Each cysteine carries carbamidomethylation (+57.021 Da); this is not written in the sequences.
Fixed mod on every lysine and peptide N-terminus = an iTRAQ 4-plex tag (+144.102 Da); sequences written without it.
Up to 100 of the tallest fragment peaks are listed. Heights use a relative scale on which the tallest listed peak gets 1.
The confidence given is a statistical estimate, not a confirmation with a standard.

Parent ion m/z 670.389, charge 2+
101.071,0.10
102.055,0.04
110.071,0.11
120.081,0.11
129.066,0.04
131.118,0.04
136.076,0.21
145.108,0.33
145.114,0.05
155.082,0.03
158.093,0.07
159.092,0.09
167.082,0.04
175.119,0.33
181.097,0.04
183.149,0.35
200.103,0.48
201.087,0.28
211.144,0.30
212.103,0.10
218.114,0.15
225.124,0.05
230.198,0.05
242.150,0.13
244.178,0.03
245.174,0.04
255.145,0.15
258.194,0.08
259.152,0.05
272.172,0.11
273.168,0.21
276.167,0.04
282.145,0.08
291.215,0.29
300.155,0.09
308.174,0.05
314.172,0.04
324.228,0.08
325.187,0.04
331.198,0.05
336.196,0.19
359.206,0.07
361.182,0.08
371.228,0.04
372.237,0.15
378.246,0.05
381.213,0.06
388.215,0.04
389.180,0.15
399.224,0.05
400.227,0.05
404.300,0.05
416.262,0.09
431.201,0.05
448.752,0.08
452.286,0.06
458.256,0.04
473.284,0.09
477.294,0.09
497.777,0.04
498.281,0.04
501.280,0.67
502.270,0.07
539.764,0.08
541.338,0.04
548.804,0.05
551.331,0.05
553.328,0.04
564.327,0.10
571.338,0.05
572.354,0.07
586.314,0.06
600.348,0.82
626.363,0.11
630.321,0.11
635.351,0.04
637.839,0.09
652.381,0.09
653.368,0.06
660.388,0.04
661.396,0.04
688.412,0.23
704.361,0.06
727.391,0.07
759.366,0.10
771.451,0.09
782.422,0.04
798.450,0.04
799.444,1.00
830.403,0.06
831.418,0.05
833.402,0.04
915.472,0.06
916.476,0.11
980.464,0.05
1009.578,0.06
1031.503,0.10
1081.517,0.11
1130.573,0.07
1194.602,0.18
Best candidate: QVEVAQPLLQA
Match confidence: 99%
PTMs: only the fixed ones | Theoretical neutral mass: 1338.7629 Da | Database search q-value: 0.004 | Protein match: Ectonucleotide pyrophosphatase/phosphodiesterase family member 5 (Enpp5, Q9EQG7) | Location: 467-477 | Neutral mass: 1338.763 Da | Residues whose order the peaks leave open: A5-Q6, P7-L8, Q10-A11
Matched peaks: 101.07 (Q immonium); 102.06 (E immonium); 145.11 (intact tag); 200.10 (y(2)-H2O); 201.09 (y(2)-NH3); 218.11 (y(2)); 245.17 (a(1)); 273.17 (b(1)); 282.15 (internal EVA-H2O); 300.16 (internal EVA); 314.17 (y(3)-NH3); 324.23 (internal PLL); 331.20 (y(3)); 372.24 (b(2)); 399.22 (internal VEVA); 452.29 (internal QPLL); 473.28 (a(3)); 501.28 (b(3)); 541.34 (y(5)); 572.35 (a(4)); 600.35 (b(4)); 653.37 (b(5)-H2O); 771.45 (a(6)); 782.42 (b(6)-NH3); 799.44 (b(6)); 1009.58 (b(8))

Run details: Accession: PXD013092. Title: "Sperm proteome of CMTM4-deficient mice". Sample: Mus musculus. Protein digestion was performed with trypsin. The peptides were measured on Q Exactive.